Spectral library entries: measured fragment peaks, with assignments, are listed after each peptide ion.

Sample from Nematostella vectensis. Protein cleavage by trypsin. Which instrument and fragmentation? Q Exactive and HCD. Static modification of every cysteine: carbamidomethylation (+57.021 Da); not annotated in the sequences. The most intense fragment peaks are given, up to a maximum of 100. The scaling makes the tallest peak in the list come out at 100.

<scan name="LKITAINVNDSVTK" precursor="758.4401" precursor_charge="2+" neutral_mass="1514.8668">
<x>110.072 129.070 129.102 130.087 136.076 147.113 160.688 175.119 197.165 225.161 241.158 242.186 242.208 248.161 254.125 270.180 271.153 286.177 337.261 343.234 347.230 355.269 371.230 434.264 456.323 496.841 518.804 527.358 535.952 637.382 640.442 663.334 701.905 715.415 726.270 741.394 750.433 876.435 877.450 912.341 989.516 990.543 1060.562 1086.246 1161.610 1246.725 1274.696</x>
<y>3 2 100 3 3 3 2 3 4 4 2 41 3 10 3 15 4 2 9 3 3 23 3 8 3 2 3 3 2 3 4 9 7 2 3 10 11 23 3 4 15 4 14 2 34 8 27</y>
<assignment>"" "" "y1-18" "y1-17" "" "y1" "" "" "" "b2-17" "" "b2" "" "y2" "" "" "" "internal-ITA" "b3-18" "internal-KIT" "y3" "b3" "" "y4" "b4" "" "" "b5" "" "" "b6" "y6" "y13^2+" "" "" "" "" "y8" "" "" "y9" "" "y10" "" "y11" "" "y12"</assignment>
</scan>
P(correct): 0.99

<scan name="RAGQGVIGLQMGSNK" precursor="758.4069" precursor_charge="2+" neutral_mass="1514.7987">
<x>110.071 115.066 127.716 129.102 130.087 136.075 140.046 147.113 171.113 185.092 226.118 244.129 261.155 266.078 284.159 299.170 313.150 338.365 348.190 352.161 370.215 371.886 390.784 405.208 426.168 450.902 519.219 536.253 541.319 569.318 582.140 634.340 647.277 654.403 682.397 739.417 749.395 749.898 750.386 813.985 824.508 834.405 835.449 852.506 936.535 952.566 980.559 1083.597 1104.623 1111.599 1135.204 1169.639 1227.652 1255.654 1369.689 1370.677 1387.691</x>
<y>11 5 5 100 18 10 10 40 6 6 31 24 43 9 9 7 7 5 8 5 6 7 6 30 6 6 7 36 12 40 6 7 7 11 37 33 18 64 30 6 20 10 9 37 6 20 57 10 8 29 7 9 11 8 9 10 7</y>
<assignment>"" "" "" "y1-18" "y1-17" "" "" "y1" "internal-IG" "" "" "y2-17" "y2" "" "" "internal-GLQ" "" "" "y3" "" "b8^2+" "" "" "y4" "" "" "y5-17" "y5" "a6" "b6" "" "" "y6-17" "a7" "b7" "b8" "p-18^2+" "p-17^2+" "" "" "a9" "y8" "" "b9" "" "a10" "b10" "" "" "b11" "" "" "a13" "b13" "b14" "" ""</assignment>
</scan>
P(correct): 0.99

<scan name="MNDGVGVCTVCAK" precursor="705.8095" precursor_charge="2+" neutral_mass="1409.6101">
<x>97.934 99.380 101.071 104.053 109.585 110.072 120.081 126.055 127.039 129.103 130.086 133.043 136.076 138.055 140.497 140.589 147.113 159.093 162.563 163.060 168.066 175.119 185.129 200.139 201.069 204.087 218.096 218.149 229.063 230.077 235.144 246.091 247.343 248.160 249.160 263.139 272.124 284.195 287.099 300.135 344.089 346.212 358.173 361.117 361.157 369.142 373.118 377.181 378.181 386.168 401.112 418.138 447.743 454.178 472.186 477.249 489.213 549.251 568.456 578.294 595.213 649.304 667.290 696.307 734.346 738.326 819.367 837.388 894.415 921.389 993.480 1050.506 1135.511 1148.517 1165.532 1175.565</x>
<y>5 3 4 53 3 15 9 4 3 16 3 3 22 4 2 2 12 3 2 3 2 4 4 4 5 4 3 5 10 13 4 24 3 3 6 4 5 3 13 4 4 5 3 12 4 3 3 4 41 11 18 15 2 3 4 11 10 2 3 10 3 3 4 4 3 32 3 14 100 11 6 17 4 5 14 3</y>
<assignment>"" "" "" "immonium M" "" "" "" "" "" "y1-18" "y1-17" "immonium C(cam)" "" "" "" "" "y1" "" "" "" "" "" "" "y2-18" "" "" "a2" "y2" "b2-17" "internal-ND" "" "b2" "" "" "" "" "internal-DGV" "" "internal-NDG" "" "b3-17" "" "" "b3" "y3-17" "" "" "" "y3" "internal-NDGV" "b4-17" "b4" "" "" "" "y4" "" "" "" "y5" "" "" "" "" "" "y6" "" "y7" "y8" "" "y9" "y10" "" "" "y11" ""</assignment>
</scan>
P(correct): 0.99

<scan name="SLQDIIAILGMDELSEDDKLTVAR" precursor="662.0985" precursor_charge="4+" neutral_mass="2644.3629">
<x>185.129 186.087 189.069 197.129 199.180 201.123 215.138 217.082 227.175 229.117 242.149 244.093 245.077 246.156 247.075 257.161 285.155 298.213 304.096 329.181 342.201 345.224 357.175 358.160 371.212 376.116 398.240 413.238 415.180 417.180 426.197 433.139 444.210 446.272 456.744 463.277 487.297 495.264 513.303 518.229 519.819 523.778 524.275 526.323 529.295 539.281 541.295 546.224 546.791 551.329 557.295 559.358 559.798 561.793 567.293 582.310 583.304 602.324 607.391 610.321 623.835 628.329 639.324 652.363 654.379 670.379 679.350 687.450 688.354 715.410 723.404 725.395 736.861 741.414 745.869 802.476 811.390 828.493 830.893 831.399 835.446 836.455 839.900 845.444 854.496 887.939 896.443 908.527 917.508 922.483 925.545 926.736 988.495 1036.558 1038.627 1046.540 1115.563 1133.575 1246.661 1375.699</x>
<y>4 34 5 1 2 8 1 4 2 2 2 6 11 6 2 21 78 3 5 3 3 4 6 3 2 2 10 4 1 3 5 5 6 10 2 12 7 2 2 3 3 2 2 2 2 6 3 2 3 6 8 7 3 1 15 2 3 4 5 4 11 5 1 5 3 7 4 8 10 4 8 1 1 25 21 7 16 2 4 5 4 6 68 1 8 1 21 1 9 1 100 1 2 1 14 10 2 30 6 2</y>
<assignment>"internal-IA" "" "internal-GM" "internal-LT-18" "internal-II-28" "b2" "internal-LT" "internal-SE" "internal-II" "internal-DI" "internal-LQ" "internal-QD" "internal-DE" "y2" "internal-MD" "" "" "internal-IIA" "internal-GMD" "b3" "internal-DII" "y3" "internal-LQD" "internal-DEL" "" "internal-MDE" "" "internal-DIIA" "" "internal-LGMD" "b4-18" "internal-GMDE" "b4" "y4" "" "" "" "" "" "" "" "y9^2+" "y9^2+ 13C" "" "a5" "b5-18" "" "" "" "" "b5" "y5" "" "" "y10^2+" "" "" "" "" "" "y11^2+" "" "" "b6-18" "" "b6" "y12-18^2+" "y6" "y12^2+" "" "b7-18" "" "y13-18^2+" "b7" "y13^2+" "y7" "y14^2+" "" "y15-18^2+" "y15-18^2+ 13C" "" "" "y15^2+" "" "b8" "" "y16^2+" "" "y8" "" "" "" "y18^2+" "" "" "y9" "y10-18" "y10" "y11" "y12"</assignment>
</scan>
P(correct): 0.99